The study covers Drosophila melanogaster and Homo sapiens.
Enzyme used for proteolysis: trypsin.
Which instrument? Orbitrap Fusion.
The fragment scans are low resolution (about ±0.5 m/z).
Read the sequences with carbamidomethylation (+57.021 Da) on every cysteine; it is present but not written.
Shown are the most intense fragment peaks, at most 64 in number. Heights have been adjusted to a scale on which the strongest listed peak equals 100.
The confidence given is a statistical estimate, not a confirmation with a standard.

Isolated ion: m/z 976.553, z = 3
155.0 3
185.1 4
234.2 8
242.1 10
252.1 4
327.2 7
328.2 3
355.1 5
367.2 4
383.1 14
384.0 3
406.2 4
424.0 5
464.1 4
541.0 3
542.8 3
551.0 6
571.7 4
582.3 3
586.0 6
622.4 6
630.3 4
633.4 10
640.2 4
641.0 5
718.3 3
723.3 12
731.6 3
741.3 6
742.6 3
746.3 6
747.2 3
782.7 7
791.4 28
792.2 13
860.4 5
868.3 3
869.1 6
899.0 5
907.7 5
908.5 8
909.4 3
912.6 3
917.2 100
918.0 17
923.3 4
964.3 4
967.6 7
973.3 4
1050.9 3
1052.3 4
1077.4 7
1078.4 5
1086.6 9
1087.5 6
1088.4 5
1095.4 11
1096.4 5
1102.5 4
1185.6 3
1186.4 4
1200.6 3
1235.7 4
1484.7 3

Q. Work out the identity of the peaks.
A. y18^2+ at 917.2; y15^2+ at 791.4; b12 at 1095.4; y6 at 633.4; b3 at 242.1; y10 at 1086.6; y2 at 234.2; y19^2+ at 967.6; b7 at 622.4; y10 M+1 at 1087.5; y7 at 746.3; b12 M+1 at 1096.4; b4 at 355.1; y4 at 406.2; b2 at 185.1; y11 at 1185.6; y7 M+1 at 747.2

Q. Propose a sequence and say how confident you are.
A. {"ALGLPGLDSVATPPGPPTTVLNLIVQTASK": "secure"}

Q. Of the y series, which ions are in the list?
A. y2, y4, y6, y7, y10, y11, y15, y18 and y19.

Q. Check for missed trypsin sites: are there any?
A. No site was missed.

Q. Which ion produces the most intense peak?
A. m/z 917.2 is labelled y18^2+, which refers to the last 18 residues (PPGPPTTVLNLIVQTASK), charge 2+.